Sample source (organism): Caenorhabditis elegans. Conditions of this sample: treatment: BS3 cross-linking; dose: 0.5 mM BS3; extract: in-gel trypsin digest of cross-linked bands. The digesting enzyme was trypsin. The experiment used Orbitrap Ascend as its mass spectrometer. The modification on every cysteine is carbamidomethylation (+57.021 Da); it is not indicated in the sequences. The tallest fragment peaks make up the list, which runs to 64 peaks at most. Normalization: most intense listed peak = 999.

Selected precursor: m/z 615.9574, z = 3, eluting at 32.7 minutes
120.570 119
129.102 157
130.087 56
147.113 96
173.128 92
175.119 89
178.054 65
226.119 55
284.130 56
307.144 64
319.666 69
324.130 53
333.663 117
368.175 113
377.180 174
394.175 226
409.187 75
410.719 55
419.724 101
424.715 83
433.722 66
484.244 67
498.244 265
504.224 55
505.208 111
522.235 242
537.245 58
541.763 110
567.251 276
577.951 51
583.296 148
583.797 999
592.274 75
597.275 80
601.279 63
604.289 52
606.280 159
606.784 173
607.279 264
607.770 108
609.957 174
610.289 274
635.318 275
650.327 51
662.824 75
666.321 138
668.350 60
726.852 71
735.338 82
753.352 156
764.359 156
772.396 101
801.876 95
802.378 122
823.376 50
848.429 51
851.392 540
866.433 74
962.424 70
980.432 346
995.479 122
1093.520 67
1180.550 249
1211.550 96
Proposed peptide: DKGEHVSIESEIQSCK (prob. 0.99)
PTMs: only the fixed ones | Molecular formula: C75H124N22O30S | Monoisotopic mass: 1844.8574 Da | Mass error: -3.8 ppm | Explained intensity: 68% | Backbone bonds with an ion: 12 of 15 | Protein match: Mitotic chromosome and X-chromosome-associated protein mix-1 (mix-1, Q09591) | Residues: 390-405 | Protein's organism: Caenorhabditis elegans | Precursor neutral mass: 1844.850 Da | Termini: one end was not made by the enzyme | Residues the ladder does not order: D1-K2, G3-H5
Interpreted peaks: {"129.10": "y1-H2O", "130.09": "y1-NH3", "147.11": "y1", "226.12": "b2-H2O", "284.13": "b5 2+", "307.14": "y2", "324.13": "int(GEH)", "333.66": "b6 2+", "368.18": "b7-H2O 2+", "377.18": "b7 2+", "394.18": "y3", "424.72": "b8-H2O 2+", "433.72": "b8 2+", "498.24": "b9 2+", "504.22": "y4-H2O", "505.21": "y4-NH3", "522.24": "y4", "541.76": "b10 2+", "567.25": "b5", "597.28": "b11-H2O 2+", "606.28": "b11 2+", "606.78": "b11 2+ isotope", "609.96": "precursor-H2O 3+", "610.29": "precursor-NH3 3+", "635.32": "y5", "662.82": "b12 2+", "666.32": "b6", "726.85": "b13 2+", "735.34": "b7-H2O", "753.35": "b7", "764.36": "y6", "801.88": "y14 2+", "802.38": "y14 2+ isotope", "848.43": "b8-H2O", "851.39": "y7", "866.43": "b8", "962.42": "y8-H2O", "980.43": "y8", "995.48": "b9", "1093.52": "y9", "1180.55": "y10", "1211.55": "b11"}